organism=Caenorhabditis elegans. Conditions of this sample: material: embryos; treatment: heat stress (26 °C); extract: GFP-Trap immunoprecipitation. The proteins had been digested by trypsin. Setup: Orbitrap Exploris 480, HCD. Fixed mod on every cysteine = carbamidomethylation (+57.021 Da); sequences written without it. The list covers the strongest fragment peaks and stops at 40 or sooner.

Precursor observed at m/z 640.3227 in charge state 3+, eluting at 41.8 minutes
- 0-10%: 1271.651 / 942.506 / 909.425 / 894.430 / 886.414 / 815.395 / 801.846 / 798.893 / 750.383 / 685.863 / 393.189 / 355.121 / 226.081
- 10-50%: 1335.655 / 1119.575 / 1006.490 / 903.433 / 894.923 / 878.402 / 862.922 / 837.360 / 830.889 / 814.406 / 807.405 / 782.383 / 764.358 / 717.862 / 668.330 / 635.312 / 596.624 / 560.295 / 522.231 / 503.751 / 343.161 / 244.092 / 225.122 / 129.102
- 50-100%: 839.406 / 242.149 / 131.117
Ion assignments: y3 +M[+15.9949]AR at 393.189; y4 +E at 522.231; y5 +L at 635.312; y6 +E at 764.358; y7 +N at 878.402; y8 +K at 1006.490; y8(2+) at 503.751; y9 +L at 1119.575; y9(2+) at 560.295; y11 +SE at 1335.655; y11(2+) at 668.330; y12(2+) +V at 717.862; y13(2+) +E at 782.383; y14(2+) +N at 839.406; y15(2+) +Q at 903.433; b2 +LQ at 242.149; y7-CH4SO at 814.406; y11-CH4SO at 1271.651; y12-CH4SO(2+) at 685.863; y13-CH4SO(2+) at 750.383; y14-CH4SO(2+) at 807.405; y14-NH3(2+) at 830.889; y15-H2O(2+) at 894.430; y15-NH3(2+) at 894.923; b2-NH3 at 225.122; int(NE-H2O) at 226.081; int(NE) at 244.092; int(NEV) at 343.161
Likeliest peptide: LQNEVSELKNELEM[+15.9949]AR 0.99
Intensity explained: 76%; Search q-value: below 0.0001; Protein's organism: Caenorhabditis elegans; Residues whose order the peaks leave open: S6-E7, M14-R16